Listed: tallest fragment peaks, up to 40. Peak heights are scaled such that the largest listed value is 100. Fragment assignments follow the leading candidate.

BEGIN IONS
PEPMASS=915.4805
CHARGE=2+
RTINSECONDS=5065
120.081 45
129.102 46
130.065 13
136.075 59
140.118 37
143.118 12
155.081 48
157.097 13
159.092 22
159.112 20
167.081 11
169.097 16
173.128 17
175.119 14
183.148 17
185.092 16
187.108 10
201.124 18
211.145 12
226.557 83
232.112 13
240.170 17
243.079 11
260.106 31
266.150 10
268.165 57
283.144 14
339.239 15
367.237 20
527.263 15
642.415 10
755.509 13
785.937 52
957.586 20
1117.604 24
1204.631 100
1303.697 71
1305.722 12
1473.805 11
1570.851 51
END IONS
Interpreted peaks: y1 +R = 175.119; y7 = 755.509; y10 +C(+57.02)SD = 1117.604; y11 +S = 1204.631; y12 +V = 1303.697; y14 +GI = 1473.805; y15 +P = 1570.851; y15 2+ = 785.937; b2 +VC(+57.02) = 260.106; b5 +PGI = 527.263; a2 = 232.112; internal PGI = 268.165
Interpretation: VC(+57.02)PGIVSC(+57.02)SDILALVAR (99%)
PTMs: carbamidomethylation on C2 and carbamidomethylation on C8 | Error: -4.1 ppm | Intensity explained: 41% | Bonds covered: 7 of 16 | Order not shown by the fragments: V1-C2, G4-I5, C8-D10, I11-A16

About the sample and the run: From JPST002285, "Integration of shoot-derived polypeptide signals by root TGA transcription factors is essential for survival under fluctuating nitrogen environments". Sample organism: Arabidopsis thaliana. Co-immunoprecipitation proteomics from Arabidopsis analysed on an Orbitrap Exploris 480. For digestion, trypsin was used. For these measurements the instrument was Orbitrap Exploris 480 and fragmentation was done by HCD.